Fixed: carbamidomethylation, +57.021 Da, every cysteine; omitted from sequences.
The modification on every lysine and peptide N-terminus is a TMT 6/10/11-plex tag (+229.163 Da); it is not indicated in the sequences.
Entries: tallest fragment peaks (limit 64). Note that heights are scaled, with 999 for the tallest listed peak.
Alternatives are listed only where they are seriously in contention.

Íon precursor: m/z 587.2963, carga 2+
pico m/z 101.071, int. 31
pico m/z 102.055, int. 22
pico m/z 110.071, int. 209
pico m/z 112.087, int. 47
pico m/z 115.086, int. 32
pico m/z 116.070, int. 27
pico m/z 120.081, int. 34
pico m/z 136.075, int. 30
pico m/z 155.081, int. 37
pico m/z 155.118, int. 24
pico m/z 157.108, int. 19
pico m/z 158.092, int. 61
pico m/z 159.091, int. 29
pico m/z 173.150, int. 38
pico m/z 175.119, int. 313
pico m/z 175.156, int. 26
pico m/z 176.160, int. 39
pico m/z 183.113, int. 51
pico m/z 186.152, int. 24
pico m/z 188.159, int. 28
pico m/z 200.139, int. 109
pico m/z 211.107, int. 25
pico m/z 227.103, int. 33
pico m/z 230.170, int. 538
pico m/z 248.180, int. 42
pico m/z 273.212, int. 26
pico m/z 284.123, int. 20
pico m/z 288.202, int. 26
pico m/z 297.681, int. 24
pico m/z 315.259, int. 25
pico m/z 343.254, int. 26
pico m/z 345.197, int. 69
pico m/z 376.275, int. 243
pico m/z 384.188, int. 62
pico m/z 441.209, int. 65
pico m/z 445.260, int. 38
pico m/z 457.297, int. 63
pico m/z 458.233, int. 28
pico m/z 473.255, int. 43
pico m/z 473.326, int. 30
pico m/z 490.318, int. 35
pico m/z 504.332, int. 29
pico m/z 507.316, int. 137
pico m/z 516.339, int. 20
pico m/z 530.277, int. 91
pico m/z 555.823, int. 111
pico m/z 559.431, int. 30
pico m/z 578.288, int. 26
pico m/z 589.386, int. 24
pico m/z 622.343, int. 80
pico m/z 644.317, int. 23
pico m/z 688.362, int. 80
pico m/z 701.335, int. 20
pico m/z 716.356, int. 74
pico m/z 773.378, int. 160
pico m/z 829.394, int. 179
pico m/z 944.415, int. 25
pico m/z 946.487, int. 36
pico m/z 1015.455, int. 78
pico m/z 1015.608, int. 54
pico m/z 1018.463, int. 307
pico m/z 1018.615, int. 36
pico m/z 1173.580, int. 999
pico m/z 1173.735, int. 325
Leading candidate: N(+0.98)GAGWGPER (secure)
Mods: deamidation on N1; Formula: C48[13C]4H77N14[15N]O16; Theoretical neutral mass: 1172.5777 Da; Intensity explained: 53%; Bonds covered: 6 of 8; Organism: Homo sapiens; Precursor neutral mass: 1172.578 Da; Order not fixed by the main ion series: G2-A3, P7-E8
Ion assignments:
y1 +R: 175.12
y4 +GPE: 458.23
y5 +W: 644.32
y6 +G: 701.34
y8 +GA: 829.39
b1 +N(+0.98): 345.20
b3 +GA: 473.26
b4 +G: 530.28
b5 +W: 716.36
b6 +G: 773.38
y1-H2O: 157.11
y1-NH3: 158.09
y3-NH3: 384.19
y4-NH3: 441.21
a3: 445.26
a5: 688.36
precursor-H2O 2+: 578.29
precursor: 1173.58
internal-GPE: 284.12
E immonium: 102.06
R-NH3 immonium: 112.09
W immonium: 159.09
intact tag: 230.17

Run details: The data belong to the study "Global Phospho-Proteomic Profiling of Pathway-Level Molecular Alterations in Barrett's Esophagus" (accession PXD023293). The sample comes from Homo sapiens. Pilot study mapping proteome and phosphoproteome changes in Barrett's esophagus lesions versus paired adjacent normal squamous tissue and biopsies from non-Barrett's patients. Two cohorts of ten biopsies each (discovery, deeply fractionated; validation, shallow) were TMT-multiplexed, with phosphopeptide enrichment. The sample: material: esophageal biopsy; multiplexed: Barrett's esophagus, paired adjacent normal and non-Barrett's control biopsies. Protease: trypsin. Instrument used: Q Exactive HF-X. Fragments with a clear isotope pattern were recalculated as singly charged ions.